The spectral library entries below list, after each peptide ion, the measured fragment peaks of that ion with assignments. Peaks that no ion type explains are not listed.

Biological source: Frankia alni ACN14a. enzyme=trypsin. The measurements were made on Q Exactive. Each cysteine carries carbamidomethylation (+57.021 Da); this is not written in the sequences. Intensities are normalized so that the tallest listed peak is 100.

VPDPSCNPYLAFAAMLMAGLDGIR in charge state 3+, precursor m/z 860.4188
191.118 | 8 = int AF-CO
197.128 | 7 = b2
201.123 | 6 = int LD-CO
203.085 | 4 = int AM
217.137 | 8 = int ML-CO
219.113 | 18 = int AF
229.119 | 7 = int LD
242.150 | 6 = int AGL
245.131 | 7 = int ML
288.202 | 5 = y2
290.150 | 18 = int AFA
345.225 | 77 = y3
460.251 | 18 = y4
573.337 | 12 = y5
613.330 | 5 = y6-NH3
630.357 | 99 = y6
671.242 | 5 = int PDPSCN
701.394 | 74 = y7
770.311 | 28 = b7
832.435 | 95 = y8
945.519 | 58 = y9
1076.559 | 36 = y10
1143.515 | 31 = b10
1147.597 | 34 = y11
1214.552 | 100 = b11
1218.634 | 14 = y12
1361.626 | 5 = b12
1362.621 | 5 = b12 iso1
1365.698 | 6 = y13
1503.696 | 7 = b14
Certainty: 85%
Other candidates: PVDPSCNPYLAFAAMLMAGLDGIR, probability 10%

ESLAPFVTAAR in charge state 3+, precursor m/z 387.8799
84.045 | 4 = immonium E-H2O
86.097 | 82 = immonium L/I
120.081 | 66 = immonium F
141.102 | 8 = int AP-CO
158.093 | 12 = y1-NH3
169.097 | 8 = int AP
173.092 | 8 = int TA
175.119 | 57 = y1
189.087 | 7 = a2
199.070 | 7 = b2-H2O
201.124 | 9 = int SL
209.625 | 4 = y4++
217.134 | 34 = int PF-CO
229.129 | 12 = y2-NH3
245.128 | 15 = int PF
246.155 | 19 = y2
300.167 | 3 = y3-NH3
312.155 | 19 = b3-H2O
317.193 | 30 = y3
330.165 | 10 = b3
344.195 | 3 = int PFV
372.212 | 6 = y7-H2O++
381.218 | 7 = y7++
383.194 | 18 = b4-H2O
401.206 | 16 = b4
418.241 | 100 = y4
498.257 | 4 = b5
499.299 | 4 = y5-H2O
517.309 | 32 = y5
646.363 | 4 = y6-H2O
664.378 | 10 = y6
Certainty: 99%

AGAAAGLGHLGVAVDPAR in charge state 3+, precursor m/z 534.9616
115.087 | 10 = int AA-CO
129.066 | 33 = b2
143.082 | 10 = int AA
143.118 | 14 = int GL-CO
169.098 | 7 = int PA
171.113 | 8 = int GL
175.119 | 29 = y1
195.088 | 9 = int GH
200.103 | 55 = b3
223.155 | 7 = int HL-CO
243.145 | 16 = a4
251.149 | 7 = int HL
271.140 | 21 = b4
308.172 | 8 = int LGH
326.183 | 6 = y3-NH3
343.209 | 100 = y3
365.192 | 10 = int GLGH
458.234 | 9 = y4
517.791 | 8 = y10++
546.298 | 8 = y11++
557.308 | 8 = y5
628.341 | 19 = y6
631.354 | 17 = y13++
666.874 | 16 = y14++
702.391 | 10 = y15++
727.417 | 8 = y7
784.432 | 54 = y8
897.515 | 26 = y9
1091.591 | 7 = y11
Certainty: 99%

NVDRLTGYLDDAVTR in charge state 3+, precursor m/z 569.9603
136.076 | 69 = immonium Y
143.118 | 6 = int AV-CO
158.092 | 7 = y1-NH3
159.076 | 8 = int TG
171.113 | 7 = int AV
175.119 | 45 = y1
186.124 | 46 = a2
201.123 | 7 = int VT
214.119 | 10 = b2
229.118 | 8 = int LD
259.139 | 11 = y2-NH3
276.166 | 13 = y2
375.236 | 17 = y3
446.275 | 48 = y4
561.300 | 51 = y5
658.318 | 8 = y6-H2O
676.326 | 100 = y6
690.362 | 11 = y12++
699.380 | 7 = b6
739.375 | 15 = b7-NH3
747.882 | 49 = y13++
756.401 | 39 = b7
789.414 | 33 = y7
797.424 | 10 = y14++
891.467 | 25 = a8
902.439 | 12 = b8-NH3
919.465 | 52 = b8
934.469 | 8 = y8-H2O
1009.498 | 10 = y9
Certainty: 99%